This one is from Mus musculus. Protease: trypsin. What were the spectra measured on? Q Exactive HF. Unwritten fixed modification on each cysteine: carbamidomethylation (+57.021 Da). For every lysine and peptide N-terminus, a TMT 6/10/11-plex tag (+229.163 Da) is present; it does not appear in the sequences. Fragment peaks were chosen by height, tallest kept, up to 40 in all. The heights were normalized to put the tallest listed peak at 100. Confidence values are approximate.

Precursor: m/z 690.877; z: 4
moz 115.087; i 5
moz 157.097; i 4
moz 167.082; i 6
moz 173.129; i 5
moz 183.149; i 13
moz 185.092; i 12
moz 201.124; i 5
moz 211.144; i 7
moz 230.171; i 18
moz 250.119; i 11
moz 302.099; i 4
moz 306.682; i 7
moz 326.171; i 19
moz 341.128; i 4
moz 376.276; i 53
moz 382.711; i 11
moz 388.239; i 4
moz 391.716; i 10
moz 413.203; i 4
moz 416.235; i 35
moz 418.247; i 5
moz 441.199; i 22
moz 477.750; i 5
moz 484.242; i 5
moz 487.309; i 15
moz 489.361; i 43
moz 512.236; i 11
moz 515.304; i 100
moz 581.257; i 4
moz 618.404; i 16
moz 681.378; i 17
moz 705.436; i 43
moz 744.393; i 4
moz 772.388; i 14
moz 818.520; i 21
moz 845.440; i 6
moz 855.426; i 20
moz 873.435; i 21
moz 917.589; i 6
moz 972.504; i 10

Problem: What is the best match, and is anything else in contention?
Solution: GEVPCTVTTASPLDDAVLSELK [almost certain]

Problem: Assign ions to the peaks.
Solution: int. SP-CO = 157.097; int. SP-H2O = 167.082; int. TV-CO = 173.129; int. PL-CO = 183.149; int. SP = 185.092; int. TV = 201.124; int. PL = 211.144; whole tag = 230.171; int. DDA = 302.099; int. EVP = 326.171; y1 = 376.276; a2 = 388.239; int. SPLD = 413.203; b2 = 416.235; int. PLDD = 441.199; a3 = 487.309; y2 = 489.361; int. PLDDA = 512.236; b3 = 515.304; y3 = 618.404; y4 = 705.436; a5 = 744.393; b5 = 772.388; y5 = 818.520; a6 = 845.440; b6-H2O = 855.426; b6 = 873.435; y6 = 917.589; b7 = 972.504

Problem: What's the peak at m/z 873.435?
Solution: The identity of the m/z 873.435 peak is b6: the first 6 residues (GEVPCT), charge 1+.

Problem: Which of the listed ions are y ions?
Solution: y1, y2, y3, y4, y5 and y6.

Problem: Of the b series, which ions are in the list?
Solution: b2, b3, b5, b6 and b7.

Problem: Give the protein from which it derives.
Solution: ATP synthase peripheral stalk subunit OSCP, mitochondrial (Atp5po, Q9DB20), residues 137 to 158.